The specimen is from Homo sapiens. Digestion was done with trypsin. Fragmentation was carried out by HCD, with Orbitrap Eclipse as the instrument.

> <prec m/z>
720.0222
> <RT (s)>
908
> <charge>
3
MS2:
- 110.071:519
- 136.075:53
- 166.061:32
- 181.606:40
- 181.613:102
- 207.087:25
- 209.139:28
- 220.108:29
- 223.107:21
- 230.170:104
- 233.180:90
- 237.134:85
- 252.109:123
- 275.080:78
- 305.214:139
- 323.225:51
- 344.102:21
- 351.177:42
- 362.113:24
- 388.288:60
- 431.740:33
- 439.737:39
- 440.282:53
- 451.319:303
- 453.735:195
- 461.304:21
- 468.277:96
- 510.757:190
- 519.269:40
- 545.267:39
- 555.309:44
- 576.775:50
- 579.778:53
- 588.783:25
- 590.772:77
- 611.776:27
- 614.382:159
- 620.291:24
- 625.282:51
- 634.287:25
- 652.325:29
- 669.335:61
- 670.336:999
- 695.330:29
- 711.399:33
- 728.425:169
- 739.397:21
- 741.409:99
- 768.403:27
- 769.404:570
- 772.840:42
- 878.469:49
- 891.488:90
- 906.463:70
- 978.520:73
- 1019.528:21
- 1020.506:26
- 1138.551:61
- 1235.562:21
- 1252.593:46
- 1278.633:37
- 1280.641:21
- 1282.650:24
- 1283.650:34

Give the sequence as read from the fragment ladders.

In neutral form, the 3+ precursor at m/z 720.0222 has a mass of 2157.045 Da.

y ladder as read from the C-terminus, with water plus a proton (19.018) as the base:
y1 451.319: +432.301 = K(+304.21)
y2 614.382: +163.063 = Y
y3 728.425: +114.043 = N
y4 891.488: +163.063 = Y
y5 978.520: +87.032 = S
y6 1138.551: +160.031 = C(+57.02)
y7 1252.593: +114.042 = N
MH+ minus the last y ion: 905.46 = unidentified residues

b series | from N-terminus | start H+ (1.007):
b1 468.277: +467.270 = Y with the terminal +304.21
b2 555.309: +87.032 = S
b3 670.336: +115.027 = D
b4 769.404: +99.068 = V
b5 906.463: +137.059 = H
b6 1020.506: +114.043 = N

Peptide match [TMTpro]-YSDVHNC[Carbamidomethyl]SYNYK[TMTpro]; calc. mass 2157.045 Da.

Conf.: near certain, 99%
Fragment annotation:
| m/z | ion |
|---|---|
| 110.071 | imm. H |
| 136.075 | imm. Y |
| 209.139 | internal-VH-CO |
| 237.134 | internal-VH |
| 252.109 | internal-HN |
| 275.080 | internal-NC[Carbamidomethyl] |
| 305.214 | cleaved tag |
| 344.102 | internal-NC[Carbamidomethyl]S-H2O |
| 351.177 | internal-VHN |
| 362.113 | internal-NC[Carbamidomethyl]S |
| 440.282 | a1 |
| 451.319 | y1 |
| 453.735 | b5 2+ |
| 468.277 | b1 |
| 510.757 | b6 2+ |
| 555.309 | b2 |
| 590.772 | b7 2+ |
| 614.382 | y2 |
| 625.282 | b8-H2O 2+ |
| 634.287 | b8 2+ |
| 652.325 | b3-H2O |
| 670.336 | b3 |
| 695.330 | y8 2+ |
| 711.399 | y3-NH3 |
| 728.425 | y3 |
| 741.409 | a4 |
| 769.404 | b4 |
| 772.840 | b10 2+ |
| 878.469 | a5 |
| 891.488 | y4 |
| 906.463 | b5 |
| 978.520 | y5 |
| 1020.506 | b6 |
| 1138.551 | y6 |
| 1235.562 | y7-NH3 |
| 1252.593 | y7 |